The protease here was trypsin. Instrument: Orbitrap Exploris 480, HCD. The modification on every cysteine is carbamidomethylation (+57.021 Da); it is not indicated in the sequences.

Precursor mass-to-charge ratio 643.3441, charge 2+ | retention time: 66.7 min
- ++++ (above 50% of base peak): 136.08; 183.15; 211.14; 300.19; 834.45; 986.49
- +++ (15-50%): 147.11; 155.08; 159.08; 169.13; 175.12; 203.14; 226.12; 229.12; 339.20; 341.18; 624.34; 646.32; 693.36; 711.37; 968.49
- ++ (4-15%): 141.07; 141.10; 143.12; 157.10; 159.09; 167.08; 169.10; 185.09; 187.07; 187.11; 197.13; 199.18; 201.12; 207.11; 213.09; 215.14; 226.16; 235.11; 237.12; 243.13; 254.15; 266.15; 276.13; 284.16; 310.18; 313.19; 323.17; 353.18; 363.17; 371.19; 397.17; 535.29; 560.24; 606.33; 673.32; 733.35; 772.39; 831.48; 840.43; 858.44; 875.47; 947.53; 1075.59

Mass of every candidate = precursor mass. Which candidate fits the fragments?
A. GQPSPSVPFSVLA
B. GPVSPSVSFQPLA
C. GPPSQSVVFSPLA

B. Count the b and y ions that match: 1 for A, 9 for B and 5 for C.

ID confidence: 0.99
Peak identities: y2+ (203.14) | y3+ (300.19) | b2+ (155.08) | b3+ (254.15) | b4+ (341.18) | b7+ (624.34) | b8+ (711.37) | b9+ (858.44) | b10+ (986.49) | b4-H2O+ (323.17) | b7-H2O+ (606.33) | b8-H2O+ (693.36) | b9-H2O+ (840.43) | b10-H2O+ (968.49) | a3+ (226.16) | a4+ (313.19) | int(PVS-H2O) (266.15) | int(PVS) (284.16) | int(QPL) (339.20) | int(SFQ) (363.17) | int(VSPS) (371.19) | int(PSVSFQ) (646.32)